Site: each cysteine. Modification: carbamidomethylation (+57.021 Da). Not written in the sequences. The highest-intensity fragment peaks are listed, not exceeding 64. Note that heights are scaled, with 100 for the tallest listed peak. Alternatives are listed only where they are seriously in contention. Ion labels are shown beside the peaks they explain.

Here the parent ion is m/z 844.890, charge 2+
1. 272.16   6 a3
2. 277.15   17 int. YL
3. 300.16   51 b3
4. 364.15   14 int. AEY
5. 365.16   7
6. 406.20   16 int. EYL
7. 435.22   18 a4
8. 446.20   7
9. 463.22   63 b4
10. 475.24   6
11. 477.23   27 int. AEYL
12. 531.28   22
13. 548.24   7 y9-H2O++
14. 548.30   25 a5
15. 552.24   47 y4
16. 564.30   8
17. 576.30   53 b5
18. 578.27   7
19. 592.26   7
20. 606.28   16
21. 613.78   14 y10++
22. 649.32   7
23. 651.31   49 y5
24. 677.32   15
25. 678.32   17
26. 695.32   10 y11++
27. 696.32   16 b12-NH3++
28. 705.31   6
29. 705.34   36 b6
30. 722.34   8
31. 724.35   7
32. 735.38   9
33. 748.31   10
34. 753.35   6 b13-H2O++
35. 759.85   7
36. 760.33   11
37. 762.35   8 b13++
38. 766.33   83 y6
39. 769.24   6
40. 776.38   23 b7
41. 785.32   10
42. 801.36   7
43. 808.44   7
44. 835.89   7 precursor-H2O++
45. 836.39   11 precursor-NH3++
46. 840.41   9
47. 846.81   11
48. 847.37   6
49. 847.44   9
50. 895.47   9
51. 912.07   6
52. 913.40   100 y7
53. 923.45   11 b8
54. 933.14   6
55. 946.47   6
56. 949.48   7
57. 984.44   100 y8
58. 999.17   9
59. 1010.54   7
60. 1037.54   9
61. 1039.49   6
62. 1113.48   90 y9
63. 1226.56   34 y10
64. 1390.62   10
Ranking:
  VAEYLEAFDVDRDF (prob. 0.99)
Chemical formula: C77H109N17O26; Explained intensity: 75%; Backbone bonds with an ion: 9 of 13

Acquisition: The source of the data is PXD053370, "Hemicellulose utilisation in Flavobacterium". The analysed material came from Flavobacterium sp. F52. Experimental condition: material: whole cells; medium: minimal A medium with glucose. The proteins had been digested by trypsin. Acquisition instrument: Orbitrap Fusion.